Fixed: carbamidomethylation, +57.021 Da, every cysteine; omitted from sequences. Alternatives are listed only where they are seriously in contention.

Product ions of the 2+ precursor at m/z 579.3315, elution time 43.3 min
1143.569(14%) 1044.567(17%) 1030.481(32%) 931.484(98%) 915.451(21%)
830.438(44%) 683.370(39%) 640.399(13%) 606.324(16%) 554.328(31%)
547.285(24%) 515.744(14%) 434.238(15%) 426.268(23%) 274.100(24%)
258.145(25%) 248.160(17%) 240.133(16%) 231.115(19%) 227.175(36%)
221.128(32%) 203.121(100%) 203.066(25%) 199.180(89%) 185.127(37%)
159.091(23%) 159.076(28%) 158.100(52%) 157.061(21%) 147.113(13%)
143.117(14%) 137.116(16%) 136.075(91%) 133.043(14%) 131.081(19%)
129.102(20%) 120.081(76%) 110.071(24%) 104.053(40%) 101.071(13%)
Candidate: ILTFEQAVAR(+10.01) [firm]
PTMs: a heavy SILAC label on R10; Molecular formula: C46[13C]6H86N10[15N]4O15; Calculated mass: 1156.6480 Da; Error: +0.4 ppm; Protein: TATA box-binding protein-associated factor RNA polymerase I subunit D (TAF1D, Q9H5J8); Residues: 149-158; Protein's organism: Homo sapiens; Stretches of unproven order: A7-A9
Peak annotations: {"101.071": "Imm-Q", "120.081": "Imm-F", "185.127": "y1", "199.180": "a2", "227.175": "b2", "426.268": "y4", "554.328": "y5", "683.370": "y6", "830.438": "y7", "931.484": "y8", "1044.567": "y9"}

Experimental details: The sample analysed here came from Homo sapiens. Experimental condition: strain: HEK293T; material: nuclear extract pull-down; extract: mononucleosome pull-down, in-gel digest; bait: H2AK119ub1 mononucleosome and unmodified H2A mononucleosome mixed. Digestion of the proteins employed trypsin. Fragment spectra were generated by HCD and measured on Q Exactive.